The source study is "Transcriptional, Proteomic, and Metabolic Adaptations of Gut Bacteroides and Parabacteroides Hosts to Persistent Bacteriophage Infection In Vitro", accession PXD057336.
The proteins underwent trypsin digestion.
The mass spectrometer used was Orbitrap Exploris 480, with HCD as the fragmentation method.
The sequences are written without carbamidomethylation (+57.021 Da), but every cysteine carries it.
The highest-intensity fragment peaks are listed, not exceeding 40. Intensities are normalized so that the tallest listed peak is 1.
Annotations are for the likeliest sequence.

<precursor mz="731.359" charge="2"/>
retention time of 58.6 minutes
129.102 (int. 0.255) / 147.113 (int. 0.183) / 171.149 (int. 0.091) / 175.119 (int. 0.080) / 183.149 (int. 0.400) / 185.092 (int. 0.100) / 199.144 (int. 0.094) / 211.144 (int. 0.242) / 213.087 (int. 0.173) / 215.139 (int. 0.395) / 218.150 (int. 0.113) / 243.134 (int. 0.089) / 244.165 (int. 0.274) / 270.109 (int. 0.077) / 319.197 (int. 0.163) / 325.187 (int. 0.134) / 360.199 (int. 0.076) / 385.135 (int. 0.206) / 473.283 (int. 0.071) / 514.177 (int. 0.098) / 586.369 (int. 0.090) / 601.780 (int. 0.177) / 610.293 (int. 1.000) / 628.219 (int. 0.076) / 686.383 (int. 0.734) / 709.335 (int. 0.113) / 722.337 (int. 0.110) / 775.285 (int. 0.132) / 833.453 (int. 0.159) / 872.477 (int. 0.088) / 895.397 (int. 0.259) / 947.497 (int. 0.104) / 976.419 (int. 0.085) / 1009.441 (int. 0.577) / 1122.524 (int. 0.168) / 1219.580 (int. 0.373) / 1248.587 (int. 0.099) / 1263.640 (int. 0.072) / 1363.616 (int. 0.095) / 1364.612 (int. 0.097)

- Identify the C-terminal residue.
  It is lysine (K).

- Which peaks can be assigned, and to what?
  147.113 [y(1) +K], 244.165 [y(2) +P], 709.335 [y(6)], 895.397 [y(8) +GE], 1009.441 [y(9) +N], 1122.524 [y(10) +L], 1219.580 [y(11) +P], 610.293 [y(11)^2], 243.134 [b(2) +EI], 129.102 [y(1)-H2O], 601.780 [y(11)-NH3^2], 215.139 [a(2)], 183.149 [internal-IP-CO], 211.144 [internal-IP], 325.187 [internal-PLN]

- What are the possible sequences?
  EIPLNGEYCAAPK - firm, 99%

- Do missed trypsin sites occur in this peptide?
  None present.

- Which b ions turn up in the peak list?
  b2.

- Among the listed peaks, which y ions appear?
  y1, y2, y6, y8, y9, y10 and y11.